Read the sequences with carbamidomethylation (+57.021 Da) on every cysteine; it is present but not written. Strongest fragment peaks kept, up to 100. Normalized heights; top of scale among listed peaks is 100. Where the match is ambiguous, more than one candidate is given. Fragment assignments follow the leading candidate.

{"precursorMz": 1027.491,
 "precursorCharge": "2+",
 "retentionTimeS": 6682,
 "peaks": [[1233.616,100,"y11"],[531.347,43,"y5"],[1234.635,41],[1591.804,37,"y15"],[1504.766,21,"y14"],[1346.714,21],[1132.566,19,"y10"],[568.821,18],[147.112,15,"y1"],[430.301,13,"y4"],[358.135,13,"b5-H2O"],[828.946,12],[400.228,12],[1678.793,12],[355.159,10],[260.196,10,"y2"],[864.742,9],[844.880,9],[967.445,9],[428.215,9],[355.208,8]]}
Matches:
- SSGGSSSGTITDEDELTGILK (0.90)
PTMs: none
Molecular formula: C83H140N22O38
Monoisotopic mass: 2052.9699 Da
Matched intensity: 61%
Cleavages seen: 8 of 20
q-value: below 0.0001

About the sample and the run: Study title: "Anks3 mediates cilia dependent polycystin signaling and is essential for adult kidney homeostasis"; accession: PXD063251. The sample under study is from Mus musculus. Sample conditions: strain: Pkd1 flox/flox; Pax8rtTA; TetOCre; material: primary kidney cell culture; extract: anti-Anks3 immunoprecipitate, 75 kDa gel band. Digestion was done with trypsin. The experiment used Q Exactive Plus as its mass spectrometer.